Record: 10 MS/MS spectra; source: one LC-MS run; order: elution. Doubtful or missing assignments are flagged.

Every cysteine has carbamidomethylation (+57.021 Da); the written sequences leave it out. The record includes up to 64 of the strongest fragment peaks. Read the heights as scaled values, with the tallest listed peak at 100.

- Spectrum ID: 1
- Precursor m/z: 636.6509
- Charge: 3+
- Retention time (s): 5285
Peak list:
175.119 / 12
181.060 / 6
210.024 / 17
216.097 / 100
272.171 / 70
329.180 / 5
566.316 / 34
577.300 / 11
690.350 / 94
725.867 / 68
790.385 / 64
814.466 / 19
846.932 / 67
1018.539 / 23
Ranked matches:
* SQLEAPEAPAERVEEPR - probable, 90%
Calculated mass: 1906.9385 Da
Peak identities: 175.12 [y1] | 216.10 [b2] | 272.17 [y2] | 329.18 [b3] | 577.30 [y10^2] | 690.35 [y12^2] | 725.87 [y13^2] | 790.39 [y14^2] | 846.93 [y15^2]

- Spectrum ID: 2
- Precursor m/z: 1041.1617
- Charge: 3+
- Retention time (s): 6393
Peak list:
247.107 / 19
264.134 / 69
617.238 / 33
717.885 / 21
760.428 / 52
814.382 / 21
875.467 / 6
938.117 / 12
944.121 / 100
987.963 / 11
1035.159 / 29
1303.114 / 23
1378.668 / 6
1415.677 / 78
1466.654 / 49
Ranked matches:
* QYPQTTTVVEGHTDSVGPDAYN(deam)QKLSER - possible, 55%
* another sequence or form - possible, 45%
Peak identities: 264.13 [a2] | 760.43 [y6] | 875.47 [y7] | 944.12 [y26^3] | 987.96 [y18^2] | 1035.16 [prec-H2O^3] | 1303.11 [y24^2] | 1378.67 [y12] | 1415.68 [y26^2]

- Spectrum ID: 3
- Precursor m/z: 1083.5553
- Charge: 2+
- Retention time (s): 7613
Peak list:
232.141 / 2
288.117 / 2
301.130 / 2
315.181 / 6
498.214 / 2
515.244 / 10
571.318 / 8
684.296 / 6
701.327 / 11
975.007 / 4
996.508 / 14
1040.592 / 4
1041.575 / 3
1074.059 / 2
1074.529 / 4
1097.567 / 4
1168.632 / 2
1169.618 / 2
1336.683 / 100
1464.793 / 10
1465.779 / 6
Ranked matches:
* TDALNWKPAATPQAEPIEGR isolated at M+1 - probable, 90%
Calculated mass: 2164.0913 Da
Peak identities: 232.14 [y2] | 288.12 [b3] | 301.13 [int NW] | 315.18 [int WK] | 498.21 [b5-NH3] | 515.24 [b5] | 571.32 [y5] | 684.30 [b6-NH3] | 701.33 [b6] | 975.01 [y18^2] | 996.51 [y9] | 1074.06 [prec-H2O^2] | 1074.53 [prec-NH3^2] | 1097.57 [y10] | 1169.62 [b11] | 1336.68 [y13] | 1464.79 [y14]

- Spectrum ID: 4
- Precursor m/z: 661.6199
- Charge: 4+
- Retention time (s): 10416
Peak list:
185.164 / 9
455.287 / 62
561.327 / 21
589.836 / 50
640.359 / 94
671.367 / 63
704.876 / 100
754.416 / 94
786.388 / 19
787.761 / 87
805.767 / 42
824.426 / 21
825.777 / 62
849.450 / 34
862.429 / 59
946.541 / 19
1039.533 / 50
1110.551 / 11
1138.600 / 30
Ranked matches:
* VKAALGVDKIDSWDVVFKPENIAK isolated at M+1 - possible, 60%
* another sequence or form - possible, 40%
Peak identities: 671.37 [y6] | 805.77 [y22^3] | 824.43 [y14^2] | 946.54 [y8]

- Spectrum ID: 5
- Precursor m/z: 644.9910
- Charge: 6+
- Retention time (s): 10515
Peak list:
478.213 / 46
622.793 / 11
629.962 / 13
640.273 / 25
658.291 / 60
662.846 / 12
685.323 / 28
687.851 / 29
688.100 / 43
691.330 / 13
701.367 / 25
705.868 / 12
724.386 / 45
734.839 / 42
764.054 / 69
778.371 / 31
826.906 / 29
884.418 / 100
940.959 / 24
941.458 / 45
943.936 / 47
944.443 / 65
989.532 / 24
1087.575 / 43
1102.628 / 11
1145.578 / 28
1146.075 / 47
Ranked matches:
* QHQTYLDSAATTQKPQALLDALSHYYGHGAANVHR isolated at M+2 - possible, 60%
* QHQTYLDSAATTQKPQALIDALSHYYGHGAANVHR isolated at M+2 - unlikely, 25%
I/L variants: identical fragment masses.
Peak identities (best match): 622.79 [y11^2] | 658.29 [b5] | 691.33 [y12^2] | 724.39 [y7] | 734.84 [y13^2] | 764.05 [y21^3] | 778.37 [b14-H2O^2] | 826.91 [y15^2] | 884.42 [y16^2] | 940.96 [y17^2] | 941.46 [y17^2 isotope] | 1145.58 [y21^2] | 1146.08 [y21^2 isotope]

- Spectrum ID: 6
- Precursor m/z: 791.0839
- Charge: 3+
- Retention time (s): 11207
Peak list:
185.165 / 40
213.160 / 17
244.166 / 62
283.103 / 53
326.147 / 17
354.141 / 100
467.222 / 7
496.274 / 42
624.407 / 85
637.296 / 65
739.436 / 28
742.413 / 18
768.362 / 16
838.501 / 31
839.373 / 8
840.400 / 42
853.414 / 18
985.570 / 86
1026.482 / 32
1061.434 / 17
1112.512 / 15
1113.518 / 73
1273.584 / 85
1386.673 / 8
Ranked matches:
* VLDCLRN(deam)GTNEIFVDPALVPK - likely, 75%
* VLDCLRNGTN(deam)EIFVDPALVPK - unlikely, 10%
Peak identities (best match): 185.17 [a2] | 213.16 [b2] | 244.17 [y2] | 624.41 [y6] | 637.30 [b11^2] | 739.44 [y7] | 838.50 [y8] | 985.57 [y9] | 1273.58 [b11] | 1386.67 [b12]

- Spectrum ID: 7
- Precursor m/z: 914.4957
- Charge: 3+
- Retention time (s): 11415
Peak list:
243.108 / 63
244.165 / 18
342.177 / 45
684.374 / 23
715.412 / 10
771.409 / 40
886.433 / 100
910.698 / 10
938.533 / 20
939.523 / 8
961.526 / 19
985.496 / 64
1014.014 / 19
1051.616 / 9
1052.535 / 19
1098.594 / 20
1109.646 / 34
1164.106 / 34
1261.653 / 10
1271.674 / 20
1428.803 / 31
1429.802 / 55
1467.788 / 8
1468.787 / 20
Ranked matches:
* AQTIALQNRLPCIYLVDSGGANLPR isolated at M+1 - probable, 90%
Calculated mass: 2739.4490 Da
Peak identities: 243.11 [int QN] | 684.37 [y7] | 771.41 [y8] | 886.43 [y9] | 985.50 [y10] | 1098.59 [y11] | 1109.65 [b10] | 1164.11 [y21^2] | 1261.65 [y12]

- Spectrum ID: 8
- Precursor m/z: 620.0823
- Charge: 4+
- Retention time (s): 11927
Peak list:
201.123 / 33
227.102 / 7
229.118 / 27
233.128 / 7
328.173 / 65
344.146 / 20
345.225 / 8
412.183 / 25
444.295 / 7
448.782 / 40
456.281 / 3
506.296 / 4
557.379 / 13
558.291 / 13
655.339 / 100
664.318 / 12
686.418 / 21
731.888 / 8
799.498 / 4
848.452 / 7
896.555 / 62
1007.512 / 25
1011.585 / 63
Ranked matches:
* SRFWSPFVKDLVPYVPGEQPK isolated at M+1 - probable, 90%
Calculated mass: 2475.2951 Da
Peak identities: 328.17 [y6^2] | 412.18 [int PGEQ] | 456.28 [int VKDL] | 558.29 [y5] | 655.34 [y6] | 664.32 [b5] | 731.89 [b12^2] | 1007.51 [b8]

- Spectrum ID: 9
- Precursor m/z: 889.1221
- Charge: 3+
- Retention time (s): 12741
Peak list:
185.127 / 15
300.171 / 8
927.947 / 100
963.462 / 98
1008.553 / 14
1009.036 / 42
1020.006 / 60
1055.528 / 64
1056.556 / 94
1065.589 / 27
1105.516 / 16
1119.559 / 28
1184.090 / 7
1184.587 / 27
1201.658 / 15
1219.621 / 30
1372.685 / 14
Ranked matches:
* LALEQAIAPEWVDQVFEEHRQR isolated at M+1 - probable, 90%
Calculated mass: 2663.3456 Da
Peak identities: 185.13 [b2] | 927.95 [y14^2] | 963.46 [y15^2] | 1020.01 [y16^2] | 1055.53 [y17^2] | 1119.56 [y18^2] | 1184.09 [y19^2] | 1184.59 [y19^2 isotope]

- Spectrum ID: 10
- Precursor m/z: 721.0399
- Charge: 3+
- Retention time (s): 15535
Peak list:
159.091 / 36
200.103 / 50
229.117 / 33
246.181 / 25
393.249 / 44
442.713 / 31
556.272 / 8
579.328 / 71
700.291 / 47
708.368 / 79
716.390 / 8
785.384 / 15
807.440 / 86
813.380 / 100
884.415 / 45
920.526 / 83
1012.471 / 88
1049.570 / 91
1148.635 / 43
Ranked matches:
* MPDIGEGIAQVELVEWFVK isolated at M+1 - confident, 98%
Calculated mass: 2159.0973 Da
Peak identities: 159.09 [imm W] | 200.10 [int AQ] | 229.12 [int DI] | 246.18 [y2] | 393.25 [y3] | 579.33 [y4] | 700.29 [b7] | 708.37 [y5] | 785.38 [a8] | 807.44 [y6] | 813.38 [b8] | 884.42 [b9] | 920.53 [y7] | 1012.47 [b10] | 1049.57 [y8] | 1148.64 [y9]

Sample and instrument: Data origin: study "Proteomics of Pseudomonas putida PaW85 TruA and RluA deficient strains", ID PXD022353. Sample source (organism): Pseudomonas putida KT2440. The sample: strain: PaW85 (KT2440 isogenic); material: whole cells; genotype: truA deletion; medium: M9 glucose + casamino acids; time: mid-log phase. Protein cleavage by trypsin. Instrument: LTQ Orbitrap XL.